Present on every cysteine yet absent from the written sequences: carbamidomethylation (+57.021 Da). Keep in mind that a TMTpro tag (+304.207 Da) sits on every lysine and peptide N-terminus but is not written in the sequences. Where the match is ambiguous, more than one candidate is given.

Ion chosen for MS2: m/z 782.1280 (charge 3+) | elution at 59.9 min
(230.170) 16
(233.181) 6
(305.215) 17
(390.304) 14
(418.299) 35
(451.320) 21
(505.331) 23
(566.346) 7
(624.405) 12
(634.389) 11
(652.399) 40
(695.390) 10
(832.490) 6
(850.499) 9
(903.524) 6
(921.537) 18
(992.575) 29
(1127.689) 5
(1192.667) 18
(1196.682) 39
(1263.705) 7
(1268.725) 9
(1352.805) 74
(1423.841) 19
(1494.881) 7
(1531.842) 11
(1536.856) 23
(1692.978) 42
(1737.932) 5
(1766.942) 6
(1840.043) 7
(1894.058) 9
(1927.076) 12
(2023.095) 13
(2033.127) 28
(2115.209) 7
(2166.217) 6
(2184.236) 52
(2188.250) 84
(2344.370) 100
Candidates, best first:
1. ISFPTAAPQKEDK: 99%
Modified residues: only the fixed ones
Formula: C88[13C]21H177N19[15N]6O30
Calculated monoisotopic mass: 2343.3620 Da
Organism: Rattus norvegicus
Precursor neutral mass: 2343.362 Da
Residues the ladder does not order: P4-T5, P8-Q9
Fragment matches: 305.215 -> intact tag | 390.304 -> a1 | 418.299 -> b1 | 451.320 -> y1 | 505.331 -> b2 | 566.346 -> y2 | 624.405 -> a3 | 634.389 -> b3-H2O | 652.399 -> b3 | 695.390 -> y3 | 832.490 -> b5-H2O | 850.499 -> b5 | 903.524 -> b6-H2O | 921.537 -> b6 | 992.575 -> b7 | 1127.689 -> y4 | 1352.805 -> y6 | 1423.841 -> y7 | 1494.881 -> y8 | 1692.978 -> y10 | 1840.043 -> y11 | 1894.058 -> b12 | 1927.076 -> y12 | 2344.370 -> precursor

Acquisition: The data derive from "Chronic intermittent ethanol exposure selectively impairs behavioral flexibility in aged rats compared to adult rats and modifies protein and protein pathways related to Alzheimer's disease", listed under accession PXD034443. Sample species: Rattus norvegicus. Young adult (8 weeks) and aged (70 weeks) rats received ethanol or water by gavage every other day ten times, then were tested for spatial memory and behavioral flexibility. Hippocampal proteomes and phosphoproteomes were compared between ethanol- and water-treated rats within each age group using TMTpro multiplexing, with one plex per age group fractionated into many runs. Conditions of this sample: material: hippocampus; time: young adult (8 weeks old at start); tmt mix: ethanol gavage and water gavage rats; fraction: 13. For digestion, trypsin was used. The mass spectrometer was Q Exactive HF.